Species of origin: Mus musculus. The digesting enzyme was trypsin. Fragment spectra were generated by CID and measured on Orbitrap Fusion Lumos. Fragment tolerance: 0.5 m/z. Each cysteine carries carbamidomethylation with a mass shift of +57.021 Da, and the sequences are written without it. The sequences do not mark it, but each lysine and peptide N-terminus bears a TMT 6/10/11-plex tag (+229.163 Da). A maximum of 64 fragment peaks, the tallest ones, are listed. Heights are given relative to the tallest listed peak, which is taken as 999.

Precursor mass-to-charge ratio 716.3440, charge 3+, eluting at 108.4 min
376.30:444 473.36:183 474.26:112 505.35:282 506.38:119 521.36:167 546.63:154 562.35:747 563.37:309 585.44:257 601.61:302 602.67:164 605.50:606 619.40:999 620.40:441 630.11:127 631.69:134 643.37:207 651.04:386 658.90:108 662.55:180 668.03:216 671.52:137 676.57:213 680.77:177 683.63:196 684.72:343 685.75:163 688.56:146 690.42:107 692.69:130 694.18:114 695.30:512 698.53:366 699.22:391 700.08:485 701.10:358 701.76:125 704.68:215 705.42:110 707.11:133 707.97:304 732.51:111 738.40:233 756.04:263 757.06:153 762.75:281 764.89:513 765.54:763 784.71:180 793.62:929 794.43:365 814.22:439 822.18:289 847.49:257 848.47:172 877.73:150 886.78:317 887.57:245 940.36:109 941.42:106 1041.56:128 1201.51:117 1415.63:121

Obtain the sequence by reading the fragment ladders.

The neutral mass is 2146.010 Da for the 3+ precursor at m/z 716.3440.

Beginning at water plus a proton (19.018), read the y ions from the C-terminus:
y1 376.30: +357.28 = K(+229.16)
y2 505.35: +129.05 = E
y3 562.35: +57.00 = G
y4 619.40: +57.05 = G
y5 732.51: +113.11 = L/I
y6 847.49: +114.98 = D
Remainder from the last y ion to MH+: 1299.53 = an unassigned stretch

b series (read from the N-terminus; start 1.007, a proton):
b? 738.40: +737.39 = an unassigned stretch
b? 940.36: +201.96 = a gap that fits A + M, or D + S, or T + T (order open)
b? 1041.56: +101.20 = T
b? 1201.51: +159.95 = C(+57.02)
b? 1415.63: +214.12 = a gap that fits D + V, or L/I + T (order open)

Given the precursor mass, the b ion at 1201.51 and the y ion at 847.49 break bonds that are 99.02 apart: V

Sequence with mass gaps: (737.39 Da)(201.96 Da)TCVDLGGEK. Mass does not tell L from I, so L stands for either.

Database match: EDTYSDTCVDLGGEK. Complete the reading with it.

Gap 737.39 -> (+229.16)-EDTY (737.343)
Gap 201.96 -> SD (202.059)
Whole peptide: calculated 2146.014 Da, measured 2146.010.

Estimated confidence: 0.99
Peak identities:
619.40,y4
793.62,b12^2+
562.35,y3
764.89,b11^2+
376.30,y1
620.40,y4 iso1
699.22,b10-H2O^2+
651.04,b9^2+
886.78,b14^2+
563.37,y3 iso1
601.61,b8^2+
822.18,b13^2+
505.35,y2
756.04,b11-H2O^2+
847.49,y6
738.40,b4
848.47,y6 iso1
521.36,b7^2+
1041.56,b7
1415.63,b10
506.38,y2 iso1
1201.51,b8
732.51,y5
705.42,y11^2+
940.36,b6